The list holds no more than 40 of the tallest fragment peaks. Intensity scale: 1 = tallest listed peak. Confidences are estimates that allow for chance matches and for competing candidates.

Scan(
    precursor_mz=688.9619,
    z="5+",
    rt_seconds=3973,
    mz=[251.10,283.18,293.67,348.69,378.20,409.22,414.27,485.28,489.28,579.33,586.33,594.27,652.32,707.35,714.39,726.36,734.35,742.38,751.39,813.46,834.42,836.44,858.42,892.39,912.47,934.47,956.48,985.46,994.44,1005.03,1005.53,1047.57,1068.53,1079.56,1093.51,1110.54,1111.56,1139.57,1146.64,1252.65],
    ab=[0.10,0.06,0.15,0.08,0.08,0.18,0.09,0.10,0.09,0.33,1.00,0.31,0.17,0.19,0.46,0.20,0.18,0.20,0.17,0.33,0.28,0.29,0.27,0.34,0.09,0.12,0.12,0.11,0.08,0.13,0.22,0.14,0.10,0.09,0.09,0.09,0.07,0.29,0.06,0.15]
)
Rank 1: DYRPVHYFRPVVAATAENAHVLQVLSESSGK (fairly confident)
PTMs: none; Monoisotopic mass: 3439.7637 Da; Explained intensity: 22%; Backbone bonds with an ion: 8 of 30; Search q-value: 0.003; Taxon: Mus musculus
Peaks accounted for: 251.10 [a2] | 378.20 [y4] | 594.27 [y6] | 707.35 [y7] | 836.44 [b14^2] | 934.47 [y9] | 956.48 [y19^2] | 1047.57 [y10] | 1139.57 [b20-17^2] | 1146.64 [y11]

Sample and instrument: Sample origin: Mus musculus. Conditions of this sample: material: nuclear extract; extract: GFP-trap immunoprecipitate. The proteins underwent trypsin digestion. Instrument used: Q Exactive HF-X. Fragmentation used: HCD.